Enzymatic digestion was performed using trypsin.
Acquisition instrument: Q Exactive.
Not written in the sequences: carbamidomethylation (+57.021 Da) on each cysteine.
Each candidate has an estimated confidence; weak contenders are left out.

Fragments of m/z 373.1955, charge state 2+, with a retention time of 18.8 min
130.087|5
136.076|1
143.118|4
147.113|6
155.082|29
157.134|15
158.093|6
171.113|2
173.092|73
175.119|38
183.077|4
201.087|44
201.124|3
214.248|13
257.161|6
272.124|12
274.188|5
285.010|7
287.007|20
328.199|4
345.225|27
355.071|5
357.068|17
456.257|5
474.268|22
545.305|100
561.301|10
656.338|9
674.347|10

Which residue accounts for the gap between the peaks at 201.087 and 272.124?
Between the peaks lies a gap of 71.037, matching alanine (A), for which the residue mass is 71.037.

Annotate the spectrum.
[(175.12, "y1"), (274.19, "y2"), (345.23, "y3"), (474.27, "y4"), (545.31, "y5"), (674.35, "y6"), (201.09, "b2"), (272.12, "b3"), (158.09, "y1-NH3"), (257.16, "y2-NH3"), (328.20, "y3-NH3"), (456.26, "y4-H2O"), (656.34, "y6-H2O"), (183.08, "b2-H2O"), (173.09, "a2"), (143.12, "internal AV-CO"), (171.11, "internal AV")]

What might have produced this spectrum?
AEAEAVR
Certainty: 99%

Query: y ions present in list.
y1, y2, y3, y4, y5 and y6.

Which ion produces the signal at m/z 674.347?
m/z 674.347 represents y6, namely the last 6 residues (EAEAVR), charge 1+.

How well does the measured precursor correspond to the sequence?
Compared with the calculated m/z (373.1956), the error amounts to -0.2 ppm.

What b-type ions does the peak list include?
b2 and b3.